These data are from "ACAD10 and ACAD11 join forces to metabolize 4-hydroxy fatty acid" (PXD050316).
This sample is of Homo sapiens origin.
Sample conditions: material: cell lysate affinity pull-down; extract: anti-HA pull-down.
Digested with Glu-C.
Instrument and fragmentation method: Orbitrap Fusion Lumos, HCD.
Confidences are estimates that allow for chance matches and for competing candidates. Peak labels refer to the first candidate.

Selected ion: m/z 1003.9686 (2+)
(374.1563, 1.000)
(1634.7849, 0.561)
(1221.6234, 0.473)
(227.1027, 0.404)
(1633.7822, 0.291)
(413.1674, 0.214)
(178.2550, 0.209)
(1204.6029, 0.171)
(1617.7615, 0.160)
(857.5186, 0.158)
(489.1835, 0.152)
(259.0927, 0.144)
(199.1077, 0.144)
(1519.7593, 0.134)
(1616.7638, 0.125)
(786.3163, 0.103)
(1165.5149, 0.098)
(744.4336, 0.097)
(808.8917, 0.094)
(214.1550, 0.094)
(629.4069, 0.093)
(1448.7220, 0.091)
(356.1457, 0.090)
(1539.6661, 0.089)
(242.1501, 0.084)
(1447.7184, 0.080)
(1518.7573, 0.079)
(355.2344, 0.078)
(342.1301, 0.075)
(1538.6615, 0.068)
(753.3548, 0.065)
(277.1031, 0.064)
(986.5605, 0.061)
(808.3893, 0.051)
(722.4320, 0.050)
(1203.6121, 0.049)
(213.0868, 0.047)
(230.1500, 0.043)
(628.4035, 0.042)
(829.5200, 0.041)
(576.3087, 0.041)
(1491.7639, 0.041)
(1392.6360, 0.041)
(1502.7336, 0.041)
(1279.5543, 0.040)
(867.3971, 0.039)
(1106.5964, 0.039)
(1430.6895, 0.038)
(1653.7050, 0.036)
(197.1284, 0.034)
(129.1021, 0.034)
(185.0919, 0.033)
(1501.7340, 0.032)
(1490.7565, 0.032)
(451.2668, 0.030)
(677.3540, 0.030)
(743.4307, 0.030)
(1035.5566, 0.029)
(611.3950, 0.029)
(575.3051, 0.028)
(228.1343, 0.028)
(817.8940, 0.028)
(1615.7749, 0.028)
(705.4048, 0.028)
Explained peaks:
ion	m/z
y2	277.1031
y3	374.1563
y4	489.1835
y7	786.3163
y14	1538.6615
b2	242.1501
b3	355.2344
b6	722.4320
b9	1035.5566
b10	1106.5964
b11	1221.6234
b13	1447.7184
b14	1518.7573
b15	1633.7822
y2-H2O	259.0927
y3-H2O	356.1457
b4-H2O	451.2668
b6-NH3	705.4048
b11-H2O	1203.6121
b11-NH3	1204.6029
b13-NH3	1430.6895
b14-NH3	1501.7340
b15-H2O	1615.7749
b15-NH3	1616.7638
b15-H2O 2+	808.3893
a2	214.1550
a14	1490.7565
internal-PS	185.0919
internal-PE-CO	199.1077
internal-DP	213.0868
internal-PE	227.1027
internal-LN	228.1343
internal-DPE	342.1301
internal-EADP	413.1674
b15-H2O 2+ isotope	808.8917
b13 isotope	1448.7220
a14 isotope	1491.7639
b14-NH3 isotope	1502.7336
b14 isotope	1519.7593
y14 isotope	1539.6661
b15-NH3 isotope	1617.7615
b15 isotope	1634.7849
Match: QLLNPRPSEADPEADPEE [confident, 99%]
PTMs: none
Molecular formula: C84H131N23O34
Error: -0.1 ppm
Matched intensity: 81%
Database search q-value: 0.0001
Organism: Homo sapiens
Measured neutral mass: 2005.923 Da
Residues the ladder does not order: Q1-L2, P5-R6, P7-E9, P12-E13